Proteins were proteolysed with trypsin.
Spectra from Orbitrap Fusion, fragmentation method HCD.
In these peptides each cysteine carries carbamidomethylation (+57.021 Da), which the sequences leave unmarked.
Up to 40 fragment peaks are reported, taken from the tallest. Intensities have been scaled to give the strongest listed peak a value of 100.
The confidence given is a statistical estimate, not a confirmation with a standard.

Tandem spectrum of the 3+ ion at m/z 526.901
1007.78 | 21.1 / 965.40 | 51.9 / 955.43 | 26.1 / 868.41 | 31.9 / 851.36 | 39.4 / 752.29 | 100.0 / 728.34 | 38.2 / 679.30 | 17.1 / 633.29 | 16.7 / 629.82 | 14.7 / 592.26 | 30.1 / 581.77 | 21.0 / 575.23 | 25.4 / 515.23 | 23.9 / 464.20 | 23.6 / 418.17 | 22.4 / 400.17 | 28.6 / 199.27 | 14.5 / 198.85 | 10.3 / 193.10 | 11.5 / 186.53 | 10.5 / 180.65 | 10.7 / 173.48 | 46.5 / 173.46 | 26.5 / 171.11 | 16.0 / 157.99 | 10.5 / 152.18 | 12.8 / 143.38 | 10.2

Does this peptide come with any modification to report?
The answer is no.

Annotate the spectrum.
752.29 y6 | 965.40 y8 | 851.36 y7 | 728.34 b7 | 592.26 y5 | 400.17 b4-H2O | 575.23 y5-NH3 | 515.23 b5 | 464.20 y4 | 418.17 b4 | 171.11 b2

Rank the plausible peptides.
VASCPVNVCQSDDK - 99%

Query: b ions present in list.
b2, b4, b5 and b7.

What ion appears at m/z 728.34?
The ion observed at m/z 728.34 is b7. It represents the first 7 residues (VASCPVN), charge 1+.

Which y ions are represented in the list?
y4, y5, y6, y7 and y8.